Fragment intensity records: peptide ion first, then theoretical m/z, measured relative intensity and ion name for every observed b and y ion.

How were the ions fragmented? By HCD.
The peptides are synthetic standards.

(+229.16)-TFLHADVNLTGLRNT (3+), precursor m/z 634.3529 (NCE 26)
productMz 234.108; y 2; id y2
productMz 364.718; y 54; id b4²⁺
productMz 390.210; y 5; id y3
productMz 400.237; y 29; id b5²⁺
productMz 457.750; y 100; id b6²⁺
productMz 478.286; y 2; id b2
productMz 494.283; y 2; id y9²⁺
productMz 503.294; y 4; id y4
productMz 507.285; y 51; id b7²⁺
productMz 560.315; y 27; id y5
productMz 564.306; y 82; id b8²⁺
productMz 591.370; y 26; id b3
productMz 620.848; y 53; id b9²⁺
productMz 655.844; y 6; id y12²⁺
productMz 661.363; y 57; id y6
productMz 671.372; y 12; id b10²⁺
productMz 699.883; y 4; id b11²⁺
productMz 728.429; y 9; id b4
productMz 756.425; y 2; id b12²⁺
productMz 774.447; y 18; id y7
productMz 834.475; y 3; id b13²⁺
productMz 888.490; y 39; id y8
productMz 891.497; y 2; id b14²⁺
productMz 914.493; y 3; id b6
productMz 987.558; y 10; id y9
productMz 1013.562; y 1; id b7
productMz 1102.585; y 13; id y10
productMz 1173.622; y 10; id y11

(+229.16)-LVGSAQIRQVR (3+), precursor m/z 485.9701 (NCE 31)
productMz 175.119; y 100; id y1
productMz 274.187; y 8; id y2
productMz 336.219; y 4; id y5²⁺
productMz 343.254; y 22; id b1
productMz 400.248; y 2; id y6²⁺
productMz 402.246; y 15; id y3
productMz 442.323; y 14; id b2
productMz 479.283; y 2; id y8²⁺
productMz 499.344; y 22; id b3
productMz 507.794; y 15; id y9²⁺
productMz 527.832; y 17; id b8²⁺
productMz 557.328; y 34; id y10²⁺
productMz 558.347; y 30; id y4
productMz 586.376; y 41; id b4
productMz 591.861; y 23; id b9²⁺
productMz 641.396; y 36; id b10²⁺
productMz 657.413; y 28; id b5
productMz 785.472; y 20; id b6
productMz 799.490; y 8; id y6
productMz 898.556; y 2; id b7
productMz 957.559; y 1; id y8
productMz 1014.580; y 1; id y9

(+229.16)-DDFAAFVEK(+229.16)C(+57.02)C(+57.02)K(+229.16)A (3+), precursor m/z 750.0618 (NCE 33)
productMz 345.197; y 5; id b1
productMz 460.224; y 7; id b2
productMz 562.820; y 4; id y5²⁺
productMz 607.292; y 2; id b3
productMz 627.341; y 1; id y6²⁺
productMz 676.875; y 1; id y7²⁺
productMz 678.330; y 3; id b4
productMz 741.406; y 2; id b9²⁺
productMz 750.409; y 100; id y8²⁺
productMz 767.374; y 3; id y4
productMz 785.928; y 1; id y9²⁺
productMz 821.446; y 2; id y10²⁺
productMz 894.981; y 4; id y11²⁺
productMz 896.435; y 2; id b6
productMz 952.494; y 2; id y12²⁺
productMz 995.504; y 1; id b7
productMz 1253.675; y 1; id y6

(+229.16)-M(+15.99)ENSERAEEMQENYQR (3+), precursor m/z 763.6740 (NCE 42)
productMz 175.119; y 100; id y1
productMz 303.178; y 13; id y2
productMz 466.241; y 35; id y3
productMz 580.284; y 36; id y4
productMz 620.291; y 6; id b3
productMz 709.326; y 25; id y5
productMz 726.818; y 6; id b10²⁺
productMz 727.328; y 22; id y11²⁺
productMz 790.848; y 7; id b11²⁺
productMz 791.849; y 9; id y12²⁺
productMz 835.365; y 8; id y13²⁺
productMz 837.385; y 36; id y6
productMz 892.387; y 15; id y14²⁺
productMz 956.908; y 13; id y15²⁺
productMz 968.425; y 25; id y7
productMz 1097.468; y 15; id y8
productMz 1226.511; y 10; id y9
productMz 1297.548; y 20; id y10

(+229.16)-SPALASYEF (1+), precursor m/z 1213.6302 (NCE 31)
productMz 295.129; y 2; id y2
productMz 317.202; y 67; id b1
productMz 414.255; y 2; id b2
productMz 458.192; y 2; id y3
productMz 485.292; y 64; id b3
productMz 598.376; y 97; id b4
productMz 616.261; y 2; id y5
productMz 669.413; y 100; id b5
productMz 729.345; y 2; id y6
productMz 756.445; y 69; id b6
productMz 897.435; y 23; id y8
productMz 919.509; y 32; id b7
productMz 1048.551; y 63; id b8